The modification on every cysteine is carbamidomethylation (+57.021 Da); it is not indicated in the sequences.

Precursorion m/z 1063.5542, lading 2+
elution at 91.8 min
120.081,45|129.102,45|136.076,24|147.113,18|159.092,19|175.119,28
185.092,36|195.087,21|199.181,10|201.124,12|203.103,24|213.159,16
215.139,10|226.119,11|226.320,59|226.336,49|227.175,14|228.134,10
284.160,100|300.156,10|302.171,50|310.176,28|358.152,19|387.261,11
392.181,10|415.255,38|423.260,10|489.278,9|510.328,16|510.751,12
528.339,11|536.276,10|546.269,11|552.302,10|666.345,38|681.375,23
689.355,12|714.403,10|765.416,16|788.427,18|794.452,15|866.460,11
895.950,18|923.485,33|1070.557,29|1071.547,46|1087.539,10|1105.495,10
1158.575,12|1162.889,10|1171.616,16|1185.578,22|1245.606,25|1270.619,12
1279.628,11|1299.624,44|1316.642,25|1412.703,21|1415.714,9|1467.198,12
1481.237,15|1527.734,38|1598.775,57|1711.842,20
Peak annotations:
b3-H2O	284.160
y14	1598.775
b3	302.171
imm. F	120.081
y1-H2O	129.102
y11	1299.624
y13	1527.734
b4	415.255
y5	666.345
b2-H2O	185.092
y8	923.485
y9	1070.557
y2	310.176
imm. Y	136.076
b2	203.103
y10	1185.578
y12	1412.703
y15	1711.842
y1	147.113
y6	765.416
b5-H2O	510.328
internal-VL	213.159
internal-LL	227.175
internal-TV	201.124
b5	528.339
y7	866.460
a4	387.261
b7	714.403
internal-LL-CO	199.181
y4	552.302
y3	423.260
internal-IN	228.134
internal-LAD	300.156
Suggested sequence: TTVLLADINDFGTVNEIYK
Confidence in the match: high, 99%
Alternatives: none close
Mods: none; Formula: C96H152N22O32; Cleavages seen: 17 of 18; Order not fixed by the main ion series: none

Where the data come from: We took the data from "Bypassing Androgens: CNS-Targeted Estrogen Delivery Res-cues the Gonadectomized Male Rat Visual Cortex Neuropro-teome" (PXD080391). The sample material stems from Rattus norvegicus. The sample: strain: Brown Norway; material: visual cortex; treatment: orchiectomy. Proteins were proteolysed with trypsin. Instrument of acquisition: Orbitrap Exploris 480.